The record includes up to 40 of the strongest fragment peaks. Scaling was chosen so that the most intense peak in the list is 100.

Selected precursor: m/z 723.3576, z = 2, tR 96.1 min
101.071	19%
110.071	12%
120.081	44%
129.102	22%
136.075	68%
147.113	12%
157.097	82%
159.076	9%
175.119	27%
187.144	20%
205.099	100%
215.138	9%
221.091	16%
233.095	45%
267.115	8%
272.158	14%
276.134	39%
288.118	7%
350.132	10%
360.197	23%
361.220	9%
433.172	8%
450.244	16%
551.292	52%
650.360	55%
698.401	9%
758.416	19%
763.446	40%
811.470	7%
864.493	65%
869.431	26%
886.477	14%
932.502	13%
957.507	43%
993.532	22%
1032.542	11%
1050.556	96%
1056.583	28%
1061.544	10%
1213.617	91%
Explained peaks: 175.12 (y1) | 450.24 (y4) | 551.29 (y5) | 650.36 (y6) | 763.45 (y7) | 864.49 (y8) | 993.53 (y9) | 1050.56 (y10) | 1213.62 (y11) | 233.10 (b2) | 1032.54 (y10-H2O) | 205.10 (a2) | 159.08 (internal-TG) | 187.14 (internal-TL-CO) | 215.14 (internal-TL) | 221.09 (internal-YG) | 276.13 (internal-GFA) | 288.12 (internal-GET) | 350.13 (internal-YGE) | 120.08 (imm F) | 136.08 (imm Y)
Candidate: TMYGETLVTGFAR, probability 99%
PTMs: none
Molecular formula: C64H100N16O20S
Calculated monoisotopic mass: 1444.7021 Da
Bond coverage: 9 of 12
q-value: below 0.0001
Residues whose order the peaks leave open: T1-M2, G10-A12

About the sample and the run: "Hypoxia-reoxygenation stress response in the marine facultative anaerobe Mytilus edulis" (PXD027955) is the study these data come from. The sample was obtained from Mytilus edulis. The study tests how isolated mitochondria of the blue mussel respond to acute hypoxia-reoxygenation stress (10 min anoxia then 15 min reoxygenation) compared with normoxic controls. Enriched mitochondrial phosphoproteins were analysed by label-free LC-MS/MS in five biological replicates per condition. Protease for the digest: trypsin. Measured on Q Exactive.